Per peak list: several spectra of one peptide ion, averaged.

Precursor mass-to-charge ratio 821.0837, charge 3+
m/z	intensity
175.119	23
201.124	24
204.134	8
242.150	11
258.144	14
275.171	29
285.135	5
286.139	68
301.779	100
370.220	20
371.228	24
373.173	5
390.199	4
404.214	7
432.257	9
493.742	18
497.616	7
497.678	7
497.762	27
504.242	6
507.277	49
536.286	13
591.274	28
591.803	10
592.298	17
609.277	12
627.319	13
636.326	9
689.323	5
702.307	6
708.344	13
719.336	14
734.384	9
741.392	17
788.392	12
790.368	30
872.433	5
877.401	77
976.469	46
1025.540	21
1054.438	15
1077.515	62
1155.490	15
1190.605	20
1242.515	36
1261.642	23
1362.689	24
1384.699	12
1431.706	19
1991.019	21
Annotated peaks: 204.134 -> y2 +GK, 275.171 -> y3 +A, 390.199 -> y4 +D, 504.242 -> y5 +N, 591.274 -> y6 +S, 719.336 -> y7 +Q, 790.368 -> y8 +A, 877.401 -> y9 +S, 976.469 -> y10 +V, 1077.515 -> y11 +T, 1190.605 -> y12 +L, 1261.642 -> y13 +A, 1362.689 -> y14 +T, 370.220 -> b3 +VNR, 507.277 -> b4 +H, 741.392 -> b6 +PH, 872.433 -> b7 +M, 493.742 -> b8^2 +N, 636.326 -> b11^2 +ITA, 258.144 -> y3-NH3, 373.173 -> y4-NH3, 702.307 -> y7-NH3, 591.803 -> b10-H2O^2, 592.298 -> b10-NH3^2, 627.319 -> b11-H2O^2, 734.384 -> b13-H2O^2, 201.124 -> internal-TV
Rank 1: VNRHPHMNITALTVSAQSNDAGK
Probability correct: 0.99
Modifications: none | Chemical formula: C102H169N35O34S | Calculated monoisotopic mass: 2460.2292 Da | Bond coverage: 18 of 22 | Species: Escherichia coli | Order not shown by the fragments: V1-R3, P5-H6, G22-K23

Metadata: Material from Escherichia coli was analysed. Fragmentation mode: HCD.